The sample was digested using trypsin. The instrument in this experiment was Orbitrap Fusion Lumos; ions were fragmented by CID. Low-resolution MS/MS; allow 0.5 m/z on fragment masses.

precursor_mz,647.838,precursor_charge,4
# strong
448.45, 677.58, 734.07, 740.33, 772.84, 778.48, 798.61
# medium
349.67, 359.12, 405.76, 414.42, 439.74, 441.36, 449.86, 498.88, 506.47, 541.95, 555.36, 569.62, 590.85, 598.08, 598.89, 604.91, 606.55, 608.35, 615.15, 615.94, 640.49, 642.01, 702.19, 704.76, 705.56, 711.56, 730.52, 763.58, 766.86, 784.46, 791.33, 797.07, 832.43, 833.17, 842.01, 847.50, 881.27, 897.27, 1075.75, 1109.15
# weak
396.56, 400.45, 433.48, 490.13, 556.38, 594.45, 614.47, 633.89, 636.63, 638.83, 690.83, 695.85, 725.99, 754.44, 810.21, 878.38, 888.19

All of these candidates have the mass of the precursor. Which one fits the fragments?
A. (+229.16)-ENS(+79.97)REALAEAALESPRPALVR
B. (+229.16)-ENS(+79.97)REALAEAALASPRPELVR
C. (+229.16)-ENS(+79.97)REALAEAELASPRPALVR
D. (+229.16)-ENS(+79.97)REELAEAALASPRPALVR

Candidate A: (+229.16)-ENS(+79.97)REALAEAALESPRPALVR. Matched b and y ions stand at 21 for A, 19 for B, 19 for C and 11 for D.

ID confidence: 99%
Interpreted peaks: 349.67 -> b4-98^2; 414.42 -> b5-98^2; 441.36 -> y4-17; 448.45 -> y8^2; 449.86 -> b6-98^2; 498.88 -> b6^2; 506.47 -> b7-98^2; 541.95 -> b8-98^2; 555.36 -> y5 or b7^2; 569.62 -> y10^2; 604.91 -> y11^2; 606.55 -> b9-98^2; 640.49 -> y12^2 or b3; 642.01 -> b10-98^2; 677.58 -> b11-98^2; 690.83 -> b10^2; 711.56 -> y6; 734.07 -> b12-98^2; 740.33 -> y14^2; 772.84 -> b19^3 or b20-98^3; 778.48 -> b4-18; 797.07 -> y15^2; 798.61 -> b13-98^2; 832.43 -> y16^2; 842.01 -> b14-98^2; 847.50 -> b13^2; 897.27 -> y17^2; 1109.15 -> b19-98^2